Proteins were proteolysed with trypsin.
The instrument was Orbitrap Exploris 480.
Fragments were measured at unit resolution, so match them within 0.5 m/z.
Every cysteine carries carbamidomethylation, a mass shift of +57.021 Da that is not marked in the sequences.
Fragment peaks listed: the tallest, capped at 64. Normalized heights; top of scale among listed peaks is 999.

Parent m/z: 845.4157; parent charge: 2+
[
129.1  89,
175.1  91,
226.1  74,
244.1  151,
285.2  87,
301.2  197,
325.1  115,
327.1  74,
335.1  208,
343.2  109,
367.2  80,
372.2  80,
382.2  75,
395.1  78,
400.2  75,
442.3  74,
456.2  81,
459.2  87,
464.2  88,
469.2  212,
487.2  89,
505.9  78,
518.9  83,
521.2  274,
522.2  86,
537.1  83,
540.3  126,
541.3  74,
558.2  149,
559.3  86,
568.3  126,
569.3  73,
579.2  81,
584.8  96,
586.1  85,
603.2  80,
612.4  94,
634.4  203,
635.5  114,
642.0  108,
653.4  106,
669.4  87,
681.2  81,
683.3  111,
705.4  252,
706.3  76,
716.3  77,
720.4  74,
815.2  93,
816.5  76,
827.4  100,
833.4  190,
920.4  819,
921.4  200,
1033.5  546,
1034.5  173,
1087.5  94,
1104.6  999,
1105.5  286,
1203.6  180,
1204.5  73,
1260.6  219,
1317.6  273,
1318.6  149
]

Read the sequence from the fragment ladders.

Precursor (2+) at m/z 845.4157: neutral mass 1688.817 Da.

y series, read from the C-terminus, starting from water plus a proton (19.018):
y1 175.1: +156.1 = R
y2 335.1: +160.0 = C(+57.02)
y3 464.2: +129.1 = E
y4 521.2: +57.0 = G
y5 634.4: +113.2 = L/I
y6 705.4: +71.0 = A
y7 833.4: +128.0 = K/Q
y8 920.4: +87.0 = S
y9 1033.5: +113.1 = L/I
y10 1104.6: +71.1 = A
y11 1203.6: +99.0 = V
y12 1260.6: +57.0 = G
y13 1317.6: +57.0 = G
Beyond the last y ion, up to the whole peptide (MH+): 372.2 = maybe W + W

b-ion ladder, read starting at the N-terminus, from a single proton (1.007):
b? 244.1: +243.1 = a gap, perhaps D + K/Q, or E + N, or G + W, or R + S
b? 487.2: +243.1 = a gap, perhaps D + K/Q, or E + N, or G + W, or R + S

Joining the ladders at b 244.1 and y 1317.6: 129.1 = E

Together the steps give {243.1}EGGVALS(K/Q)ALGECR, with each open stretch written as its mass. L is written for L/I.

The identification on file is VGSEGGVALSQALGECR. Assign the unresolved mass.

- VGS: calculated 243.122, observed 243.1
Peptide mass: 1688.815 Da (calculated).

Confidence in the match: very strong, 99%
Assigned peaks: 1104.6 y10, 920.4 y8, 1033.5 y9, 1105.5 y10 iso1, 521.2 y4, 1317.6 y13, 705.4 y6, 1260.6 y12, 469.2 b6-H2O, 335.1 y2, 634.4 y5, 921.4 y8 iso1, 833.4 y7, 1203.6 y11, 1034.5 y9 iso1, 244.1 b3, 1318.6 y13 iso1, 558.2 a7, 568.3 b7-H2O, 1087.5 y10-NH3, 175.1 y1, 129.1 a2, 487.2 b6, 464.2 y3, 459.2 a6, 522.2 y4 iso1, 706.3 y6 iso1, 226.1 b3-H2O, 1204.5 y11 iso1